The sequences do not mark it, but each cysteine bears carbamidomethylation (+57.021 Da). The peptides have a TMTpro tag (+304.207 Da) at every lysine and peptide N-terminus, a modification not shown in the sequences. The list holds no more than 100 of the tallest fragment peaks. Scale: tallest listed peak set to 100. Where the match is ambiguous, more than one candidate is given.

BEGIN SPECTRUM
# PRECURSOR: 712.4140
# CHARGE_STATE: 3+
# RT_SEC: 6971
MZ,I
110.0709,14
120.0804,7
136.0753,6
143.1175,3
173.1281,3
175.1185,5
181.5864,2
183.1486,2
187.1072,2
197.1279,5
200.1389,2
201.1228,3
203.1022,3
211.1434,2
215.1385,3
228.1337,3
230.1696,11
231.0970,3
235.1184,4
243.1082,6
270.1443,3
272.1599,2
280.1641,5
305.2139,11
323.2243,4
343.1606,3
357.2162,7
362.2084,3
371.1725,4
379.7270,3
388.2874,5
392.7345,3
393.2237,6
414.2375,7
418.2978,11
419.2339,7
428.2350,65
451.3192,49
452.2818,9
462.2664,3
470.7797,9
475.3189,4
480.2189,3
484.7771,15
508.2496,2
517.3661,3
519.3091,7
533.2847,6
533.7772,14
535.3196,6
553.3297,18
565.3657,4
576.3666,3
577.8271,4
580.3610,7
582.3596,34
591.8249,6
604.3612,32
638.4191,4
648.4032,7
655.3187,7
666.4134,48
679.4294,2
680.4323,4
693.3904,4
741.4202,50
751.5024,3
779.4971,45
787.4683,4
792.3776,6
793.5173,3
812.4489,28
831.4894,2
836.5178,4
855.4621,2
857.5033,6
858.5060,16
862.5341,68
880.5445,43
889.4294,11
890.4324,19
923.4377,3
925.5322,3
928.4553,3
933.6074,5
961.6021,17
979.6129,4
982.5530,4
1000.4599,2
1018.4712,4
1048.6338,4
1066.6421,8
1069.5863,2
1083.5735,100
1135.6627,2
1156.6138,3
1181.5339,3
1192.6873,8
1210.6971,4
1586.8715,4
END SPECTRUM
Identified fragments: y1 +K (451.3192) | y2 +M (582.3596) | y4 +TE (812.4489) | y5 +I (925.5322) | y6 +G (982.5530) | y7 +S (1069.5863) | y8 +S (1156.6138) | b1 +F (452.2818) | b2 +T (553.3297) | b3 +L (666.4134) | b4 +L (779.4971) | b5 +T (880.5445) | b6 +V (979.6129) | b7 +S (1066.6421) | b9 +SG (1210.6971) | y3-H2O (693.3904) | b2-H2O (535.3196) | b3-H2O (648.4032) | b5-H2O (862.5341) | b6-H2O (961.6021) | b7-H2O (1048.6338) | b8-H2O (1135.6627) | b9-H2O (1192.6873) | a3 (638.4191) | a4 (751.5024) | int TV-CO (173.1281) | int VS (187.1072) | int TL-H2O (197.1279) | int TV (201.1228) | int TE-CO (203.1022) | int TL (215.1385) | int TE (231.0970) | int GIT (272.1599) | immonium F (120.0804) | intact tag (305.2139)
Likeliest peptide: FTLLTVSSGITEMK, confident, 99%
Theoretical neutral mass: 2134.2205 Da
Explained intensity: 45%
Protein match: Brefeldin A-inhibited guanine nucleotide-exchange protein 1 (Arfgef1, G3X9K3)
Protein's organism: Mus musculus
Measured neutral mass: 2134.220 Da

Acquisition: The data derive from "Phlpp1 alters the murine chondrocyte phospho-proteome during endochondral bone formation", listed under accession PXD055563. Organism of origin: Mus musculus. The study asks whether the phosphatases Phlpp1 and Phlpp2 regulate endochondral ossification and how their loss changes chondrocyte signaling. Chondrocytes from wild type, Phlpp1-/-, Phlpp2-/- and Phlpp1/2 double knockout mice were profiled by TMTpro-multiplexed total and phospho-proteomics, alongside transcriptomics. Proteins were digested with trypsin. Recorded on Orbitrap Fusion Lumos.